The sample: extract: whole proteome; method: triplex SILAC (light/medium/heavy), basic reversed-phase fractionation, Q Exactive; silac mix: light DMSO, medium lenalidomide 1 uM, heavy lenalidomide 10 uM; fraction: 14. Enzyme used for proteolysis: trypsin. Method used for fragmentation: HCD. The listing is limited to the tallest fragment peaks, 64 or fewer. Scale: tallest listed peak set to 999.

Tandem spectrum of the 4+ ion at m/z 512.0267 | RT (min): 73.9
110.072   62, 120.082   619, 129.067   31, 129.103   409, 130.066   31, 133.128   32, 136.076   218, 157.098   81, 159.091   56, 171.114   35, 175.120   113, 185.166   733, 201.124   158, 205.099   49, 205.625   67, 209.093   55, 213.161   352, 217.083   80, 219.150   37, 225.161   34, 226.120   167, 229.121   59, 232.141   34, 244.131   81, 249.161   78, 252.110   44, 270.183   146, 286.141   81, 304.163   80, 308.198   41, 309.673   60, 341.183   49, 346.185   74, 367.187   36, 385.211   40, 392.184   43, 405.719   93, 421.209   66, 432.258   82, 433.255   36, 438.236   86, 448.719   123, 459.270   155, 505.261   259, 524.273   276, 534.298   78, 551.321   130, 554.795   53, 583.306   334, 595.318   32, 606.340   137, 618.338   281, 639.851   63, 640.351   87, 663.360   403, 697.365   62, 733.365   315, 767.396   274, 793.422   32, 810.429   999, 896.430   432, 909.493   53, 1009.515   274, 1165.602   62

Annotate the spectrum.
y1 +R 175.120, y2 +E 304.163, y3 +K 432.258, y4 +W 618.338, y4^2 309.673, y5 +D 733.365, y5^2 367.187, y6 +Y 896.430, y6^2 448.719, y7 +L 1009.515, y7^2 505.261, y8^2 +V 554.795, y9 +G 1165.602, y9^2 583.306, y10^2 +L 639.851, y11^2 +D 697.365, b2 +DK 244.131, b3 +P 341.183, b4 +P 438.236, b5 +L 551.321, b7 +TD 767.396, b2-H2O 226.120, b4-NH3 421.209, b5-NH3 534.298, internal LGV 270.183, internal DLG 286.141, internal PPL 308.198, internal DLGV 385.211, internal LYD 392.184, internal PPLTD 524.273, imm. Y 136.076, imm. W 159.091, y10^2 iso1 640.351

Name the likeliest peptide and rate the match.
DKPPLTDLGVLYDWKER (prob. 99%)